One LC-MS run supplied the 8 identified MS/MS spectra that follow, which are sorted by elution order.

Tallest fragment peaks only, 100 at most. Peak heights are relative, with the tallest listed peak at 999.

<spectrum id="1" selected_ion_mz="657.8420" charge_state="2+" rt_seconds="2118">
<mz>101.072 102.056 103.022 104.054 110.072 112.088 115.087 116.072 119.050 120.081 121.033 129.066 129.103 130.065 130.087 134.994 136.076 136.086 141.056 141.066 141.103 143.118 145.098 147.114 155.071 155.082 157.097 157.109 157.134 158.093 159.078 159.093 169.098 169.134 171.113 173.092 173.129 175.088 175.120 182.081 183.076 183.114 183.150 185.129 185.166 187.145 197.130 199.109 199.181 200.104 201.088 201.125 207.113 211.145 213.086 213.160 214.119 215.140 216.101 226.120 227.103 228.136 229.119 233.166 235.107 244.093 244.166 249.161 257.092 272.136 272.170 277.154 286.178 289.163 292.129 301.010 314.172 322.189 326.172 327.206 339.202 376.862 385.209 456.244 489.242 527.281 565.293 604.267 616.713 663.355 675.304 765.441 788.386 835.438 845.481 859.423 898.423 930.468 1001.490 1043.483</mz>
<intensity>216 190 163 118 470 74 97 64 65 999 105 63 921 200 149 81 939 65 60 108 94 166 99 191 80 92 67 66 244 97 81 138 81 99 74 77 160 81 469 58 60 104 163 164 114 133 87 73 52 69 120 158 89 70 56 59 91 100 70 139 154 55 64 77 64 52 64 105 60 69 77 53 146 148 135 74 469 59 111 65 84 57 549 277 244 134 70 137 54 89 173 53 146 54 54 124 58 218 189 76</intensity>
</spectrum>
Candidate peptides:
1. [+27.9949]-TAIAAALADAENR: 90%
Modified residues: formylation on the N-terminus
Bonds covered: 10 of 12
Fragment assignments:
- b4+, 385.21
- b3+, 314.17
- y1+, 175.12
- b5+, 456.24
- y4+, 489.24
- y9+, 930.47
- a1+, 102.06
- y10+, 1001.49
- y6+, 675.30
- y2+, 289.16
- a3+, 286.18
- y7+, 788.39
- y5+, 604.27
- b6+, 527.28
- y8+, 859.42
- b2+, 201.09
- y1-NH3+, 158.09
- internal AAA, 214.12
- a2+, 173.09
- imm(R-NH3), 112.09
- y2-NH3+, 272.14
- y1-H2O+, 157.11
- b2-H2O+, 183.08

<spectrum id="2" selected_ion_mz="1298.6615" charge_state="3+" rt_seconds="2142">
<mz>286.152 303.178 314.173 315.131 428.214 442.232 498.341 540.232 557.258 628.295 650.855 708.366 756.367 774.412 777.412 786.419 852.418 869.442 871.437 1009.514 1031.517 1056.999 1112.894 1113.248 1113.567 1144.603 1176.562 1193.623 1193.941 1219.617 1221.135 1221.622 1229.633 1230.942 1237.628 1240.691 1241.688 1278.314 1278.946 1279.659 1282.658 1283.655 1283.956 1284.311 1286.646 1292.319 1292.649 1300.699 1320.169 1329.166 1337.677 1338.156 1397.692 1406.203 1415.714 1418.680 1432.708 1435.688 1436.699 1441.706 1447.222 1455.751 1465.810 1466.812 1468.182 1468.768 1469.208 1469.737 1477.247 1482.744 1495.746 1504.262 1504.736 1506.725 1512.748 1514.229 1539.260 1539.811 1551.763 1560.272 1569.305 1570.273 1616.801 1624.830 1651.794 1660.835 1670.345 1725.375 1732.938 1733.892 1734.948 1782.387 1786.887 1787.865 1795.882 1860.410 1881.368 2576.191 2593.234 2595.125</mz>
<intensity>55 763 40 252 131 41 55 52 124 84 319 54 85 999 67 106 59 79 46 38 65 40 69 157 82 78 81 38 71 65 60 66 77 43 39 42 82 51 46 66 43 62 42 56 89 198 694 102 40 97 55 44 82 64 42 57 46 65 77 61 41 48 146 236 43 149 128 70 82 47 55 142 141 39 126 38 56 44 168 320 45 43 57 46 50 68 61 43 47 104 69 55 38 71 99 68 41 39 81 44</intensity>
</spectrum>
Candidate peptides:
1. NAELEAQLAAAHSEASGLLTASGERDRLAADLSAAEQR isolated at M+1: 99%
Modified residues: none
Bonds covered: 20 of 37
Fragment assignments:
- y7+, 774.41
- y2+, 303.18
- parent-NH3+++, 1292.65
- b31++, 1560.27
- y12++, 650.86
- b3+, 315.13
- parent-H2O+++, 1292.32
- b31-NH3++, 1551.76
- y30-NH3++, 1504.26
- b4+, 428.21
- y30++, 1512.75
- b5+, 557.26
- y14++, 786.42
- y12+, 1300.70
- b36++, 1795.88
- y26-NH3++, 1329.17
- b7+, 756.37
- b6+, 628.30
- y29++, 1477.25
- y21-NH3++, 1113.57
- b26+, 2593.23
- b8+, 869.44
- y11+, 1144.60
- y24++, 1229.63
- b14+ iso1, 1436.70
- y14-H2O++, 777.41
- b14+, 1435.69
- b12+, 1219.62
- y10+, 1031.52
- y27++, 1406.20
- y12-NH3+, 1283.66
- y28++, 1441.71
- y24-NH3++, 1221.14
- b8-NH3+, 852.42
- b14-NH3+, 1418.68
- b32++, 1616.80
- y2-NH3+, 286.15
- y26++, 1337.68
- y13++, 708.37
- b5-NH3+, 540.23
- b33-NH3++, 1651.79
- y28-H2O++, 1432.71
- y32-NH3++, 1624.83
- y8-H2O+, 871.44
- y31++, 1569.31
- y13+, 1415.71
- internal LEAQ, 442.23
- internal AEL, 314.17
- b15+, 1506.73
- b26-NH3+, 2576.19
- b36-H2O++, 1786.89

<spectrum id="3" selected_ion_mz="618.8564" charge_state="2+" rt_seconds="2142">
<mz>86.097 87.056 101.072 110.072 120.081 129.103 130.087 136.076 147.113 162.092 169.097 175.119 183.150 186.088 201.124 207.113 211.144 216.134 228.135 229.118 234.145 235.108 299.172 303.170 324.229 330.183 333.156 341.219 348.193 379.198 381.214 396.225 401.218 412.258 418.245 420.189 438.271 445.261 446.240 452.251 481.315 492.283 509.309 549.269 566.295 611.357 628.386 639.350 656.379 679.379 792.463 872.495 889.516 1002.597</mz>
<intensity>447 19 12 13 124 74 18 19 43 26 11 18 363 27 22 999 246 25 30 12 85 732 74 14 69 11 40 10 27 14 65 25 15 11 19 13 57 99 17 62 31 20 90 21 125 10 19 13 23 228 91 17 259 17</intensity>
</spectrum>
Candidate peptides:
1. SFLPIINAFSK: 99%
Modified residues: none
Bonds covered: 9 of 10
Fragment assignments:
- a2+, 207.11
- b2+, 235.11
- imm(L/I), 86.10
- internal LP-CO, 183.15
- y8+, 889.52
- internal LP, 211.14
- y6+, 679.38
- y5+, 566.30
- imm(F), 120.08
- y8++, 445.26
- y7+, 792.46
- internal PIINA, 509.31
- y2+, 234.15
- y1-H2O+, 129.10
- internal INA, 299.17
- internal LPI, 324.23
- y3+, 381.21
- y4+, 452.25
- internal PIIN, 438.27
- y1+, 147.11
- internal NAF, 333.16
- internal IN, 228.14
- internal NA, 186.09
- b3+, 348.19
- y2-H2O+, 216.13
- internal PIINAF, 656.38
- y5-NH3+, 549.27
- imm(N), 87.06
- y1-NH3+, 130.09
- internal INAF, 446.24
- y9+, 1002.60
- y8-NH3+, 872.50
- internal NAFS, 420.19
- b3-H2O+, 330.18
- internal IINA, 412.26
- internal IIN, 341.22

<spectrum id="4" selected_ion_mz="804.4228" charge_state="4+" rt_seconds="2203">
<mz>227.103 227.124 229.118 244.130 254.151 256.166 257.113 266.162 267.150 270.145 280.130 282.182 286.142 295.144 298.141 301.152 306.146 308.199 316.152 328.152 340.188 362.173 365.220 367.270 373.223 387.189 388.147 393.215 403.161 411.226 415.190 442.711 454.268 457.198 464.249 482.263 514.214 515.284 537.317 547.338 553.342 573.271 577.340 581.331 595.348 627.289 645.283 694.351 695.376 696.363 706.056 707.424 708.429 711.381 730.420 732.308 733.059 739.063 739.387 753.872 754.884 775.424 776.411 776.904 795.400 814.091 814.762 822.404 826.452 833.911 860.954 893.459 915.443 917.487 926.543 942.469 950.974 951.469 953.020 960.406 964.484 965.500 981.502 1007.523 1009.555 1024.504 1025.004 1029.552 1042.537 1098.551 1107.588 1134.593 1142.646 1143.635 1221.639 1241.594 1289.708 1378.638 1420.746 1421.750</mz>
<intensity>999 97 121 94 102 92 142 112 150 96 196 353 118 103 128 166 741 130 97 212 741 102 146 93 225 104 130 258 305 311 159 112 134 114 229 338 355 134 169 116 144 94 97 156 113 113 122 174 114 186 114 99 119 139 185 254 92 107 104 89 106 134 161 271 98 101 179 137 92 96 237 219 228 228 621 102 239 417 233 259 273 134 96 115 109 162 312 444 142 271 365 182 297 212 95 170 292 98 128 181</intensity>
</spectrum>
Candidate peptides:
1. GTNDKESPMPAIHKPPISLSLPELAAVDTW: 90%
Modified residues: none
Bonds covered: 14 of 29
Fragment assignments:
- y2+, 306.15
- b18++ iso1, 951.47
- b21++, 1107.59
- y3-H2O+, 403.16
- b9+, 960.41
- b7+, 732.31
- b18++, 950.97
- b12+, 1241.59
- b8++, 415.19
- b20-NH3++, 1042.54
- b4+, 388.15
- b6+, 645.28
- b19++, 1007.52
- b18-NH3++, 942.47
- b23+++, 814.09
- b13+, 1378.64
- y27+++, 981.50
- y5-H2O+, 573.27
- b14++, 753.87

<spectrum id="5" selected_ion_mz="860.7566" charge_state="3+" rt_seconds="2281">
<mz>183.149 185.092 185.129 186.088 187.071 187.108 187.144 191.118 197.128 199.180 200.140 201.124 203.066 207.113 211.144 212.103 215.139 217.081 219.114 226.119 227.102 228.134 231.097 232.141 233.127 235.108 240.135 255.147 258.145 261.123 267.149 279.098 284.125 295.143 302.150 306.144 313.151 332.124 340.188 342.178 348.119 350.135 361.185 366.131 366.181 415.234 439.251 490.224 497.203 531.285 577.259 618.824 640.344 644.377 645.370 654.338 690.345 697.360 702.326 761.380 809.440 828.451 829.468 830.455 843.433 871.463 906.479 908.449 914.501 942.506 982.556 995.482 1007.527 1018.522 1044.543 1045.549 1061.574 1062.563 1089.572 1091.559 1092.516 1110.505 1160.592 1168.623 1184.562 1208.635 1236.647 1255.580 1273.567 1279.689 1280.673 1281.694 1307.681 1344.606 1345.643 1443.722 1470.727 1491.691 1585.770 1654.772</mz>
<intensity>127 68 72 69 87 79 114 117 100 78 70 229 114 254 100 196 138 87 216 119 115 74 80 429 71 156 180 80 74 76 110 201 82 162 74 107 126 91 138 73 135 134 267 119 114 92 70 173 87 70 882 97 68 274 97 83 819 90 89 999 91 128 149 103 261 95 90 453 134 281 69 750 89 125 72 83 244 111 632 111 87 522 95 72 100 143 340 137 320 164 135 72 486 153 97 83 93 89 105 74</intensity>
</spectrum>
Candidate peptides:
1. ASATAGLRDVFFAYDSFAISEEGR: 99%
Modified residues: none
Bonds covered: 14 of 23
Fragment assignments:
- y7+, 761.38
- y5+, 577.26
- y6+, 690.35
- y9+, 995.48
- b11+, 1089.57
- y10+, 1110.51
- b13+, 1307.68
- y8+, 908.45
- y2+, 232.14
- b12+, 1236.65
- y11+, 1273.57
- b10+, 942.51
- y3+, 361.19
- b9+, 843.43
- internal AY-CO, 207.11
- a11+, 1061.57
- internal IS, 201.12
- internal FA, 219.11
- internal YD, 279.10
- b3-H2O+, 212.10
- y4+, 490.22
- a13+, 1279.69
- internal FF, 295.14
- internal AY, 235.11
- y12+, 1344.61
- y11-H2O+, 1255.58
- internal YDS-H2O, 348.12
- internal AYD, 350.14
- b4-H2O+, 313.15
- internal YDS, 366.13
- internal FA-CO, 191.12
- internal FFA, 366.18
- internal DS, 203.07
- internal FF-CO, 267.15
- internal SFA, 306.14
- b15+, 1585.77
- b12++, 618.82
- b14+, 1470.73
- y13+, 1491.69
- internal SE, 217.08
- internal FAYD, 497.20
- internal EG, 187.07
- b13++, 654.34
- b16-H2O+, 1654.77
- internal AI, 185.13

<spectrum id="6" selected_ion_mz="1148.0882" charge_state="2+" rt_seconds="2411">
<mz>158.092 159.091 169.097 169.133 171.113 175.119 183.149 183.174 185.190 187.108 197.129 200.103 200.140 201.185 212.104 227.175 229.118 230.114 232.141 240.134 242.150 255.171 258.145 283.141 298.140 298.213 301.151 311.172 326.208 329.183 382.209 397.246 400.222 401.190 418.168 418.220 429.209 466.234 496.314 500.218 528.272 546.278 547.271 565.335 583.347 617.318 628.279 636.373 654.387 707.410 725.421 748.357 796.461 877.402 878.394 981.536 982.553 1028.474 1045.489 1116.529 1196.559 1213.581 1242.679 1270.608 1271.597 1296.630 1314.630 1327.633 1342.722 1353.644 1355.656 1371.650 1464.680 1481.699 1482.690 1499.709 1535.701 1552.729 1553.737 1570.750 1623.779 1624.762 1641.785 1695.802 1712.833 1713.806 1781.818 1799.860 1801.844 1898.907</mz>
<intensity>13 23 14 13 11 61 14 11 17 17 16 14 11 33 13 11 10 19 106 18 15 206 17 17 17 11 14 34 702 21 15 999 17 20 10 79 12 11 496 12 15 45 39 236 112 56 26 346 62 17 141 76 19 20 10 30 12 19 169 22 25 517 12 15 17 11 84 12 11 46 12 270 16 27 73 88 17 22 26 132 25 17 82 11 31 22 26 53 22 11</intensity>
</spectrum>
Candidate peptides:
1. [+27.9949]-IIAAVSAAAQGTPAPAEMAQWGR: 90%
Modified residues: formylation on the N-terminus
Bonds covered: 20 of 22
Fragment assignments:
- b4+, 397.25
- b3+, 326.21
- y11+, 1213.58
- b5+, 496.31
- b7-H2O+, 636.37
- y13+, 1371.65
- b6-H2O+, 565.34
- b2+, 255.17
- y9+, 1045.49
- b8+, 725.42
- y15+, 1570.75
- b6+, 583.35
- y2+, 232.14
- y14+, 1499.71
- y12+, 1314.63
- y16+, 1641.79
- y3+, 418.22
- y6+, 748.36
- y14-NH3+, 1482.69
- b7+, 654.39
- y1+, 175.12
- y5+, 617.32
- y18+, 1799.86
- y13-H2O+, 1353.64
- y4+, 546.28
- y17+, 1712.83
- b11+, 981.54
- y14-H2O+, 1481.70
- internal PAEMAQ, 628.28
- y15-H2O+ iso1, 1553.74
- y16-H2O+, 1623.78
- y11-NH3+, 1196.56
- imm(W), 159.09
- y15-H2O+, 1552.73
- y10+, 1116.53
- internal AAVS, 329.18
- y7+, 877.40
- y3-NH3+, 401.19
- y9-NH3+, 1028.47
- b9+, 796.46
- internal SAA, 230.11
- internal APA, 240.13
- b8-H2O+, 707.41
- internal AVS, 258.15
- internal VS, 187.11
- internal PAE, 298.14
- y16-NH3+, 1624.76
- internal AAV, 242.15
- y4-H2O+, 528.27
- internal PA, 169.10
- internal AQ, 200.10
- internal SAAA, 301.15
- y1-NH3+, 158.09
- internal SAA-H2O, 212.10
- internal PAEMA, 500.22
- y12-H2O+, 1296.63
- internal AV, 171.11
- internal PAPAE, 466.23
- a2+, 227.18
- y17-NH3+, 1695.80
- y19+, 1898.91
- a3+, 298.21

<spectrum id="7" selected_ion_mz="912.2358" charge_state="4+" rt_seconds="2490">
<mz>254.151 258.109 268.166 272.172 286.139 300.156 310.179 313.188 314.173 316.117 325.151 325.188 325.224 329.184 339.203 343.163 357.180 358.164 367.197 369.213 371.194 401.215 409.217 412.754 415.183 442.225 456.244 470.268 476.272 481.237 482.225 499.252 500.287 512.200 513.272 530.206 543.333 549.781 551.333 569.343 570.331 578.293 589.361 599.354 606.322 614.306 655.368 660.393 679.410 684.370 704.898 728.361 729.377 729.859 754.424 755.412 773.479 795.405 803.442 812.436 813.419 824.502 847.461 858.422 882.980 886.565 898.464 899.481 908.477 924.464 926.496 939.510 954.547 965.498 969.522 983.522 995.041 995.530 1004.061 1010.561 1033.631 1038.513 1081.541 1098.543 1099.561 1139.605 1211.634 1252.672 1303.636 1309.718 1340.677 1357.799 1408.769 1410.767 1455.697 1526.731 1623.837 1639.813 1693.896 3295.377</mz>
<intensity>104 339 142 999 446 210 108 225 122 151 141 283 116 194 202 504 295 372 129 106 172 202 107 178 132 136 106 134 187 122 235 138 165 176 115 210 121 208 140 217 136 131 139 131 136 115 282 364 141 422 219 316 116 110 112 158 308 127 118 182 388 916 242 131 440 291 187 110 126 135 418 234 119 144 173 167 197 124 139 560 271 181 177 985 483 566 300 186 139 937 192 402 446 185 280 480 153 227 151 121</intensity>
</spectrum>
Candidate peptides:
1. EARLVDELGDLEDAIQLAADVVGIEGEPKVVEPR isolated at M+1: 98%
Modified residues: none
Bonds covered: 26 of 33
Fragment assignments:
- y2+, 272.17
- b10+, 1098.54
- y12+, 1309.72
- y7+, 824.50
- y10+, 1139.61
- y9+, 1010.56
- b14+, 1526.73
- y13+, 1408.77
- internal LGD, 286.14
- y17++, 882.98
- b6+, 684.37
- b8+, 926.50
- b7+, 813.42
- internal DEL, 358.16
- internal AAD, 258.11
- b13++, 728.36
- b11+, 1211.63
- internal AADV, 357.18
- y12++, 655.37
- b13+, 1455.70
- y16++, 847.46
- y18++, 939.51
- b15+, 1639.81
- internal AIQ, 313.19
- y13++, 704.90
- b5+, 569.34
- internal ELG, 300.16
- b10++, 549.78
- y3+, 401.22
- y19-NH3++, 995.04
- b12+, 1340.68
- y11+, 1252.67
- y7++, 412.75
- internal LAAD, 371.19
- b9+, 983.52
- y4+, 500.29
- y16+, 1693.90
- internal EDA, 316.12
- b9-H2O+, 965.50
- b5-H2O+, 551.33
- b11++, 606.32
- b4+, 470.27
- internal DELG, 415.18
- y5+, 599.35
- b7-H2O+, 795.41
- b8-H2O+, 908.48
- internal DVV, 314.17
- y15-NH3++, 803.44
- internal PKV, 325.22
- y14++, 754.42

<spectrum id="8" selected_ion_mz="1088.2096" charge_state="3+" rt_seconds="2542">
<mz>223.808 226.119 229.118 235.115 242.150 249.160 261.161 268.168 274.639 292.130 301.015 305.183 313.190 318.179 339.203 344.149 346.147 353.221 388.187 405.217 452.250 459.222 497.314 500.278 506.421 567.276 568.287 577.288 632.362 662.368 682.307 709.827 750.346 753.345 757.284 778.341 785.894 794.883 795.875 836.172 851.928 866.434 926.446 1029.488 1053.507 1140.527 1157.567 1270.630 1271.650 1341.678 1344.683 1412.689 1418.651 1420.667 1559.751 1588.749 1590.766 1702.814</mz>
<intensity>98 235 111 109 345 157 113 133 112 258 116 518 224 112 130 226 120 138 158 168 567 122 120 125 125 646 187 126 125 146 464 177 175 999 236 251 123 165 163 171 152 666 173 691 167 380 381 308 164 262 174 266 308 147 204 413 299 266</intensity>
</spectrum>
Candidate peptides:
1. MAYQFHPSILDDLGLFAALQYLADDFSAK isolated at M+2: 99%
Modified residues: none
Bonds covered: 15 of 28
Fragment assignments:
- y7+, 753.35
- y9+, 1029.49
- y8+, 866.43
- y5+, 567.28
- y4+, 452.25
- y3+, 305.18
- y6+, 682.31
- b14+, 1588.75
- y10+, 1157.57
- y10-NH3+, 1140.53
- internal LQ, 242.15
- y11+, 1270.63
- b12+, 1418.65
- y13+, 1412.69
- y12+, 1341.68
- internal YQ, 292.13
- b6+, 778.34
- internal LDD, 344.15
- internal ALQ, 313.19
- y14+, 1559.75
- b12++, 709.83
- a6+, 750.35
- internal LQY, 405.22
- b14++, 794.88
- internal LF, 261.16
- internal LD, 229.12

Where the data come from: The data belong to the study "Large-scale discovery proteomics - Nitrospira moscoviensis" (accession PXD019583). Sample origin: Nitrospira moscoviensis. Sample conditions: strain: M-1; genome: NZ_CP011801.1; material: cells; medium: NOB mineral salts medium with nitrite; setting: membrane bioreactor, steady state; extract: membrane protein fraction (DDM solubilised). Enzyme: trypsin. Recorded on Q Exactive.